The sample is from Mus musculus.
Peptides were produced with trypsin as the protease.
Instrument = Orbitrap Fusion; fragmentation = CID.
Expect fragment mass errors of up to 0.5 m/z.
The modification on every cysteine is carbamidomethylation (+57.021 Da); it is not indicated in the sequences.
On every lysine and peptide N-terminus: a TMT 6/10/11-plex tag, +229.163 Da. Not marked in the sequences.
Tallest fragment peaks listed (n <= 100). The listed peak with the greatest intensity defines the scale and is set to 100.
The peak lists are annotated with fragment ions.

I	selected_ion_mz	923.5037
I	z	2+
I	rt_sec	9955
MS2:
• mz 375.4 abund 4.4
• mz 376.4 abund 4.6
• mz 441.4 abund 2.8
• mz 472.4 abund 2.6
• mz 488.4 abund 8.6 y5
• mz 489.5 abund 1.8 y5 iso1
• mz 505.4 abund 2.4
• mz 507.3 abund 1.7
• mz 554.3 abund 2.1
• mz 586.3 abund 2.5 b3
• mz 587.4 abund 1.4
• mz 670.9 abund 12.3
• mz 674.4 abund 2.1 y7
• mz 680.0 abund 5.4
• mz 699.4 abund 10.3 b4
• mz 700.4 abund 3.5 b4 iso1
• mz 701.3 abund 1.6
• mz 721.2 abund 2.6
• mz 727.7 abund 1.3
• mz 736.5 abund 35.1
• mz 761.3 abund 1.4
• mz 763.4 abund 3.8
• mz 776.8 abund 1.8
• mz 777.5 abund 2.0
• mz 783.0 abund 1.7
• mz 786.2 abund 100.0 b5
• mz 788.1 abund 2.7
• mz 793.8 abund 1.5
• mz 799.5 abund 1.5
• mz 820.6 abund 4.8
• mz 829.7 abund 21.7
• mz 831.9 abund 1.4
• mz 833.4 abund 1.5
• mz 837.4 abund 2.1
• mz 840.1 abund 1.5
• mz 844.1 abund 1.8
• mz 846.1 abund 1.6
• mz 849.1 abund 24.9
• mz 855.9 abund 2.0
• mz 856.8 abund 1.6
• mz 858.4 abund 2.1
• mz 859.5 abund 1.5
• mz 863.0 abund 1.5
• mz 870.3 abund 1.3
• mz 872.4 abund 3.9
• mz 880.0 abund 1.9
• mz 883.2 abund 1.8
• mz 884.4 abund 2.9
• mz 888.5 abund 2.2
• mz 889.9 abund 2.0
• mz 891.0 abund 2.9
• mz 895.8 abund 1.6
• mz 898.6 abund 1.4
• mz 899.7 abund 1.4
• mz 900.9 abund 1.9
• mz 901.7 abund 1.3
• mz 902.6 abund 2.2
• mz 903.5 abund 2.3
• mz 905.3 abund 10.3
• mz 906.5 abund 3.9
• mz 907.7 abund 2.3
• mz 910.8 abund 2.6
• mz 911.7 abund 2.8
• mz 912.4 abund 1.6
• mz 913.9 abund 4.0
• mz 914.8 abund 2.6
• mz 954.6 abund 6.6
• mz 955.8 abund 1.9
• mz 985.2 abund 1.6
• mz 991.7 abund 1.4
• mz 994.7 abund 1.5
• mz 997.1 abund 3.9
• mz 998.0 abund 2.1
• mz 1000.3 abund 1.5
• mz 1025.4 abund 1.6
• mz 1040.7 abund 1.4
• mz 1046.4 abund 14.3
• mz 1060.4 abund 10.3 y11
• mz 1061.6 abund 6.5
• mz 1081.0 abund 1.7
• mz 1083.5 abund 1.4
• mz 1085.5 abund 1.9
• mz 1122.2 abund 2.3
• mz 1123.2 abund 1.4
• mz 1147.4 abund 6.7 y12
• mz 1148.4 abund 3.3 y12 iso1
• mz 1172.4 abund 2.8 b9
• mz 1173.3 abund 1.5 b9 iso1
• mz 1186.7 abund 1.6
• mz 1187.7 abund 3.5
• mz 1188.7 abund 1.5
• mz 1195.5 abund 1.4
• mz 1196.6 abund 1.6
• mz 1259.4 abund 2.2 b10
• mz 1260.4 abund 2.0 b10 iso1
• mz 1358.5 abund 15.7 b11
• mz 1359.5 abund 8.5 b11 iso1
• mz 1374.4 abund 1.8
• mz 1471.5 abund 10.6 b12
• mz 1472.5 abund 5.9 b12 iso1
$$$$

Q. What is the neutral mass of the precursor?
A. Mass (neutral) 1844.993 Da, computed as (m/z − 1.00728) × 2.

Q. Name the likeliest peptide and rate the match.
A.
1. EINLSPDSSSVIVSGL, 0.99

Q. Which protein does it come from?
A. Fibronectin (Fn1, P11276), residues 1857 to 1872 (shared; other genes: 2).

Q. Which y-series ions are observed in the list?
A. y5, y7, y11 and y12.